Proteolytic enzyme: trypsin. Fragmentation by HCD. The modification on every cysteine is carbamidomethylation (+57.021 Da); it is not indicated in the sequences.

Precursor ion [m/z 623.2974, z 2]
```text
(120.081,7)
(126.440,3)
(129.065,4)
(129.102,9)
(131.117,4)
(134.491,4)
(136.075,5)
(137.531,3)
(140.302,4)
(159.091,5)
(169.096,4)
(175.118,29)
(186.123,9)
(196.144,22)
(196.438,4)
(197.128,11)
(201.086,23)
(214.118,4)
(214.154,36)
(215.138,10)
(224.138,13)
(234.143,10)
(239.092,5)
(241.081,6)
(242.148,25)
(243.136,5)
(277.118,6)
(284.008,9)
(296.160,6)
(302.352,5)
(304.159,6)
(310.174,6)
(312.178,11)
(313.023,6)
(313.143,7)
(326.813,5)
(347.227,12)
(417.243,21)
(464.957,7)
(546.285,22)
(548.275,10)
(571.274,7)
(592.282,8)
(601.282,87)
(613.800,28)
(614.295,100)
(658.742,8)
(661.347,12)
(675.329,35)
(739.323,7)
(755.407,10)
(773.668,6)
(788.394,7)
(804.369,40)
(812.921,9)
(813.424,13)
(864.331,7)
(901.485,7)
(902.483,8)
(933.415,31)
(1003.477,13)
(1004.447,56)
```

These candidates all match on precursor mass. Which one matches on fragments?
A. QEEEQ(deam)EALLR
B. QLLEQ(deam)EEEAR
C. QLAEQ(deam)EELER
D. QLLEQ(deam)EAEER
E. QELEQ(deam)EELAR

Answer: C
Count of matched b and y ions: 1 for A, 3 for B, 10 for C, 4 for D and 1 for E.

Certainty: 99%
Identified fragments: [(175.118, "y(1) +R"), (304.159, "y(2) +E"), (417.243, "y(3) +L"), (546.285, "y(4) +E"), (675.329, "y(5) +E"), (804.369, "y(6) +Q(deam)"), (933.415, "y(7) +E"), (1004.447, "y(8) +A"), (242.148, "b(2) +QL"), (571.274, "b(5) +AEQ(deam)"), (224.138, "b(2)-H2O"), (296.160, "b(3)-NH3"), (214.154, "a(2)"), (614.295, "p-H2O++"), (201.086, "internal AE")]